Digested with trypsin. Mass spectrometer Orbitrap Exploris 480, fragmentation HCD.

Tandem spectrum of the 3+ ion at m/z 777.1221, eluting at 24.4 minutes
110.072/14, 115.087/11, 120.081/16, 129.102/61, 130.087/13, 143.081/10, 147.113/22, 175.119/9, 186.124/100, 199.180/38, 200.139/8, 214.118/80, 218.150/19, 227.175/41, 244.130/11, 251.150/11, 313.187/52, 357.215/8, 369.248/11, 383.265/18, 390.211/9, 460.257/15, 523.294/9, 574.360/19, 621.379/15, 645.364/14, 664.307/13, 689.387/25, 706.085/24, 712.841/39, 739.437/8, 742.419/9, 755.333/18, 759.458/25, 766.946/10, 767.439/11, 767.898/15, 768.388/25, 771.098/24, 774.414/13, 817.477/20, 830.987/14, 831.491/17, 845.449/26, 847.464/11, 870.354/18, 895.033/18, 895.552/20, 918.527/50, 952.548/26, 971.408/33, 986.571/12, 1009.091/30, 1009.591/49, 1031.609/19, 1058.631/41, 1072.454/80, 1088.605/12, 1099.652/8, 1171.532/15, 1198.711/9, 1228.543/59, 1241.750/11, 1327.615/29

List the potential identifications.
NVVIDKKFGSPLITKDGVTVAK (confident)

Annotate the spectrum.
F immonium: 120.081
y1-18: 129.102
y1-17: 130.087
y1: 147.113
a2: 186.124
internal LI-28: 199.180
y2-18: 200.139
b2: 214.118
y2: 218.150
internal LI: 227.175
internal DK: 244.130
b3: 313.187
internal IDK: 357.215
b5-18: 523.294
y6: 574.360
y12^2: 621.379
y7: 689.387
y20^3: 706.085
y15^2: 766.946
y8: 817.477
y16^2: 830.987
y16^2 13C: 831.491
y17^2: 895.033
y9: 918.527
y18^2: 952.548
y19^2: 1009.091
y19^2 13C: 1009.591
y10: 1031.609
y20^2: 1058.631
b10: 1088.605
y21-17^2: 1099.652
y12: 1241.750